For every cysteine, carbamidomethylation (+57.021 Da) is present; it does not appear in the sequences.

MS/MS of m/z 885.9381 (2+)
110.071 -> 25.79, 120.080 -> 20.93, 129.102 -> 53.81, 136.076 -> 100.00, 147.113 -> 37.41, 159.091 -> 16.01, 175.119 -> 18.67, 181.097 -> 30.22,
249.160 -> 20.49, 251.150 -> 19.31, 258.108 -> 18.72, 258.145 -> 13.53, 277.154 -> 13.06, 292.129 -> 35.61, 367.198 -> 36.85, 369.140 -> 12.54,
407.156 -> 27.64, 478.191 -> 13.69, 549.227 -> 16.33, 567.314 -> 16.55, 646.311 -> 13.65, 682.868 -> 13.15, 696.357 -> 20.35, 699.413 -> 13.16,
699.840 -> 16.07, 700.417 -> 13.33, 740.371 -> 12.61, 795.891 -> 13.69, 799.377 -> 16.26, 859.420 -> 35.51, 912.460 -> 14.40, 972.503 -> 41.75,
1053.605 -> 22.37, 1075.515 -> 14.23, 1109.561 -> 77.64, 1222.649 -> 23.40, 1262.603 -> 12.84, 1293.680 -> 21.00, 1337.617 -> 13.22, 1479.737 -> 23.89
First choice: YQDAAIHLYESIGYK - 99%
PTMs: none
Chemical formula: C82H119N19O25
Precursor error: -0.5 ppm
Protein match: Small ribosomal subunit biogenesis GTPase RsgA (rsgA, A0A2D3LJH9)
Observed mass: 1769.862 Da
Residues the ladder does not order: Y1-Q2, G13-Y14
Ions assigned: imm H (110.071), y1-H2O (129.102), imm Y (136.076), y1 (147.113), int LY-CO (249.160), int IH (251.150), int DAA (258.108), int SIG (258.145), int LY (277.154), b2 (292.129), y3 (367.198), b3 (407.156), b4 (478.191), b5 (549.227), y5 (567.314), b11²⁺ (646.311), y12²⁺ (682.868), y6 (696.357), y13²⁺ (740.371), y14-NH3²⁺ (795.891), b7 (799.377), y7 (859.420), b8 (912.460), y8 (972.503), b9 (1075.515), y9 (1109.561), y10 (1222.649), y11 (1293.680), y13 (1479.737)

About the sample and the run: The material is from Prevotella intermedia ATCC 25611 = DSM 20706. Recorded for this sample: strain: ATCC 25611. Proteolysis was carried out with trypsin. These spectra were measured on Orbitrap Fusion Lumos.